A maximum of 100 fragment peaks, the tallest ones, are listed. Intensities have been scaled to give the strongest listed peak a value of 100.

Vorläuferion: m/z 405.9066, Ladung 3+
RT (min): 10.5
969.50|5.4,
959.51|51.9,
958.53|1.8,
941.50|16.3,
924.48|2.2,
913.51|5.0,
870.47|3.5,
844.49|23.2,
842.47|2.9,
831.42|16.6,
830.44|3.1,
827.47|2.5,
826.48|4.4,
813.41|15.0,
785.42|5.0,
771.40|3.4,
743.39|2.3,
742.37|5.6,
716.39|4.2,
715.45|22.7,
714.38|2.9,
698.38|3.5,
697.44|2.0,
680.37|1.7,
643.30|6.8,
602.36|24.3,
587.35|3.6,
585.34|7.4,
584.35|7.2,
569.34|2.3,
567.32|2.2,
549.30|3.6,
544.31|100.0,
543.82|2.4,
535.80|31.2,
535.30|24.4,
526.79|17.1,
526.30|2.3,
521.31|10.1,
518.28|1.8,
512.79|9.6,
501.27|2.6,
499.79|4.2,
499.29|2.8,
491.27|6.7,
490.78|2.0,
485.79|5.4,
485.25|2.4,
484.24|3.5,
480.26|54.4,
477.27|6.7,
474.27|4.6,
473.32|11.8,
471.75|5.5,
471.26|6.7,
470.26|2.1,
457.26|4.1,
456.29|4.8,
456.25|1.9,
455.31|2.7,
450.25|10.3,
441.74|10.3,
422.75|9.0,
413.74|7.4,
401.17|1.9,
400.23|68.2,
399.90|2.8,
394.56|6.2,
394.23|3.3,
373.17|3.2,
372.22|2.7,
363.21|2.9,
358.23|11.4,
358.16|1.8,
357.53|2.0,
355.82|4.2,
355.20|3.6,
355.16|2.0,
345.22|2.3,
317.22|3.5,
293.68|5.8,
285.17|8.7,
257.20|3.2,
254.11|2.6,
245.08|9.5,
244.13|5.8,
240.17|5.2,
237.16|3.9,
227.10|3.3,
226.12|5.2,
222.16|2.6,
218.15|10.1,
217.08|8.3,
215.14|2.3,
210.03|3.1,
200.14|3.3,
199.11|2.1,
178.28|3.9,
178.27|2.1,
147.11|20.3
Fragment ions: 147.11 -> y1 | 200.14 -> y2-H2O | 217.08 -> int DE-CO | 218.15 -> y2 | 237.16 -> y4(2+) | 240.17 -> b2-NH3 | 244.13 -> int KD | 245.08 -> int DE | 257.20 -> b2 | 317.22 -> y3 | 355.16 -> int KDE-H2O | 355.20 -> b3-NH3 | 358.16 -> int DEL | 358.23 -> y6(2+) | 363.21 -> y9(3+) | 372.22 -> b3 | 373.17 -> int KDE | 399.90 -> precursor-H2O(3+) | 400.23 -> precursor-NH3(3+) | 413.74 -> y7-H2O(2+) | 422.75 -> y7(2+) | 441.74 -> b7-NH3(2+) | 450.25 -> b7(2+) | 455.31 -> y4-H2O | 456.25 -> int ERVA | 456.29 -> y4-NH3 | 471.26 -> y8-H2O(2+) | 471.75 -> y8-NH3(2+) | 473.32 -> y4 | 480.26 -> y8(2+) | 484.24 -> b4-NH3 | 490.78 -> b8-H2O(2+) | 491.27 -> b8-NH3(2+) | 499.79 -> b8(2+) | 501.27 -> b4 | 526.30 -> b9-H2O(2+) | 526.79 -> b9-NH3(2+) | 535.30 -> b9(2+) | 535.80 -> y9-NH3(2+) | 544.31 -> y9(2+) | 584.35 -> y5-H2O | 585.34 -> y5-NH3 | 602.36 -> y5 | 697.44 -> y6-H2O | 715.45 -> y6 | 743.39 -> b6 | 826.48 -> y7-H2O | 827.47 -> y7-NH3 | 844.49 -> y7 | 941.50 -> y8-H2O | 959.51 -> y8
Call: KKDELERVAK
Est. probability: 0.99
Monoisotopic mass: 1214.6983 Da | Explained intensity: 75% | Precursor neutral mass: 1214.698 Da | Order taken from the database: none

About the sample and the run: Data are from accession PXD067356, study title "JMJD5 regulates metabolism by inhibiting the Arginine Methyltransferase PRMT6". Species listed for the study: Homo sapiens and Mus musculus. Conditions of this sample: genotype: JMJD5 catalytically dead mutant. Peptides were produced with trypsin as the protease. The spectra come from Orbitrap Fusion Lumos, and fragmentation was by HCD.